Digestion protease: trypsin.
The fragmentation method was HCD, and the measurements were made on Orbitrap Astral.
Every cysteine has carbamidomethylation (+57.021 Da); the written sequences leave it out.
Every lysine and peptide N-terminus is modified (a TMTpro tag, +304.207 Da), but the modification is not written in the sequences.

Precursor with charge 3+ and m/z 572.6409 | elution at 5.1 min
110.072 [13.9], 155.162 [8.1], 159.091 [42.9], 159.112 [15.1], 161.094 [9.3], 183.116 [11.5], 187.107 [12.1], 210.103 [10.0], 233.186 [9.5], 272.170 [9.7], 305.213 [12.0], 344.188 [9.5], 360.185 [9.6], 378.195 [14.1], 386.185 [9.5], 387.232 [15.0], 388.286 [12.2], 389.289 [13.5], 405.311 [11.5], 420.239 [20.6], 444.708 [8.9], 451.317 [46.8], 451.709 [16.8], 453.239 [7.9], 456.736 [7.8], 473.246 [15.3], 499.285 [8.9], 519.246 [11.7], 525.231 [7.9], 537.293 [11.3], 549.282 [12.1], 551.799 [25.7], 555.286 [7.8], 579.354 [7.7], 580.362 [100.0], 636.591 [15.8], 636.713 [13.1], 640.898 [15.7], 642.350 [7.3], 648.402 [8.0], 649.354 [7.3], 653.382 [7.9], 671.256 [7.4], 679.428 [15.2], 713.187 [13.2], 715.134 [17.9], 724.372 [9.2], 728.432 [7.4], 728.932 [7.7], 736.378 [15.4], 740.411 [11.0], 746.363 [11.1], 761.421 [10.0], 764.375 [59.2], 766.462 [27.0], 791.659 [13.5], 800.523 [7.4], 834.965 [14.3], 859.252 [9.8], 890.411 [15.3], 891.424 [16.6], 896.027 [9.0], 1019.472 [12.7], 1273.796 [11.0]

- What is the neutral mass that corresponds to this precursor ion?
  1714.901 Da, the result of (m/z minus 1.00728) times 3.

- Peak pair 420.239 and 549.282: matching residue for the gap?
  They sit 129.043 apart, and that matches glutamate (E) (residue mass 129.043).

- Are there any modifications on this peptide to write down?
  Modified: yes (deamidation on N1).

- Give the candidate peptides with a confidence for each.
  N[Deamidated]EGGTWSVEK
P(correct): 99%
Other candidates: nothing close

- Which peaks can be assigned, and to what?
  [(159.091, "W immonium"), (305.213, "whole tag"), (420.239, "b1"), (451.317, "y1"), (549.282, "b2"), (580.362, "y2"), (679.428, "y3"), (736.378, "a5"), (746.363, "b5-H2O"), (764.375, "b5"), (766.462, "y4"), (1019.472, "b7-H2O")]

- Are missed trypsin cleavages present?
  There are none.